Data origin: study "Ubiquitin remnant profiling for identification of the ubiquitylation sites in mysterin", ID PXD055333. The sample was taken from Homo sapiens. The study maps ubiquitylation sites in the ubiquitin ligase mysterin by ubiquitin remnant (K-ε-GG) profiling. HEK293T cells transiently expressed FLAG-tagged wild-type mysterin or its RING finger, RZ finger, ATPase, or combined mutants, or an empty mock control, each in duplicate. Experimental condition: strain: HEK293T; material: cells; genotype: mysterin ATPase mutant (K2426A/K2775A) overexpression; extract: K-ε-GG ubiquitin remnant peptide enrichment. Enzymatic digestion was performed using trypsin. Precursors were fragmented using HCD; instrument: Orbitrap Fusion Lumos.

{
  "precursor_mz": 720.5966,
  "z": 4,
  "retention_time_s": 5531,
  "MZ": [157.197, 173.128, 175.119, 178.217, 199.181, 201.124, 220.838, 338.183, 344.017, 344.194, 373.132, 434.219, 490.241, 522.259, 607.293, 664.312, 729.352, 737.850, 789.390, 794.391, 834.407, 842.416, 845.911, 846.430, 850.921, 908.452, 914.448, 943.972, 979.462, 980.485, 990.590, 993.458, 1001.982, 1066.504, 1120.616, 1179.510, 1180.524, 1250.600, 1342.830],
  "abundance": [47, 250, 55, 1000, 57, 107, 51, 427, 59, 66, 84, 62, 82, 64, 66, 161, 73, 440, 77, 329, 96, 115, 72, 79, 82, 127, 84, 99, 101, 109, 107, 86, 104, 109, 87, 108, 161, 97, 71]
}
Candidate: FTLTQSEADADILFNFSHFK(+114.04)DYR
ID confidence: almost certain, 99%
PTMs: a diglycine remnant of ubiquitin on K20
Chemical formula: C131H187N33O41
Calculated mass: 2878.3562 Da
Precursor error: +0.4 ppm
Bonds covered: 12 of 22
Source protein: Tubulin--tyrosine ligase-like protein 12 (TTLL12, Q14166)
Taxon: Homo sapiens
Stretches of unproven order: F1-D9, F19-D21
Assigned peaks: 175.119 is y1, 338.183 is y2, 344.194 is b3-H2O, 373.132 is internal ADAD, 490.241 is y6 2+, 607.293 is y8 2+, 664.312 is y9 2+, 737.850 is y10 2+, 789.390 is b7-H2O, 794.391 is y11 2+, 842.416 is y5, 850.921 is y12 2+, 908.452 is y13 2+, 943.972 is y14 2+, 979.462 is y6, 993.458 is b9, 1066.504 is y7, 1179.510 is b11, 1250.600 is y20-H2O 2+